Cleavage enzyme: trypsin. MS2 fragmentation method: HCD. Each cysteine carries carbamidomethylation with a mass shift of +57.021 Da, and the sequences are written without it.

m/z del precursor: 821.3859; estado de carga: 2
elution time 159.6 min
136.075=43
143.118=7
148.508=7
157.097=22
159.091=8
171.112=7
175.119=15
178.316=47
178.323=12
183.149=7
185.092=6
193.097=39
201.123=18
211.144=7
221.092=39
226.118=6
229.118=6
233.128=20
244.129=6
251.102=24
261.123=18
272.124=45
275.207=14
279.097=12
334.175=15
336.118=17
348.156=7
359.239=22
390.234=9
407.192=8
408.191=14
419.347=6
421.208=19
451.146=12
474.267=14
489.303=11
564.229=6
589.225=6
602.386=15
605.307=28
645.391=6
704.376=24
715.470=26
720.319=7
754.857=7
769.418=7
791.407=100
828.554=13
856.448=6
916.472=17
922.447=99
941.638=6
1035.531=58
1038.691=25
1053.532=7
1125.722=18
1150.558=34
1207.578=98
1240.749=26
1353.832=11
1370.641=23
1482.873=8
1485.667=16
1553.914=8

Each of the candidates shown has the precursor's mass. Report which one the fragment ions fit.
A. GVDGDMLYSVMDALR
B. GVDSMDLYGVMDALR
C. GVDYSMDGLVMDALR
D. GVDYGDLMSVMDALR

Answer: D (GVDYGDLMSVMDALR).

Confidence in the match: very high, 99%
Peak identities: {"y7": 791.407, "y8": 922.447, "y11": 1207.578, "y9": 1035.531, "b3": 272.124, "Imm-Y": 136.075, "y10": 1150.558, "y5": 605.307, "y6": 704.376, "internal DY-CO": 251.102, "y12": 1370.641, "b2": 157.097, "y3": 359.239, "internal DL-CO": 201.123, "internal DYG": 336.118, "y13": 1485.667, "y1": 175.119, "y4": 474.267, "internal DYGD": 451.146, "internal DY": 279.097, "b7": 720.319, "b6-H2O": 589.225, "a3": 244.129, "internal DL": 229.118}
Probably co-isolated: GYLSPYFVNKPDTM(+15.99)VAELDSPLILLVDKK (4+, m/z 821.19): b2 221.092, y2 275.207, b3 334.175, y3 390.234, b4 421.208, y4 489.303, y5 602.386, y6 715.470, y7 828.554, y8 941.638, y9 1038.691, y10 1125.722, y11 1240.749, y12 1353.832, y13 1482.873, y14 1553.914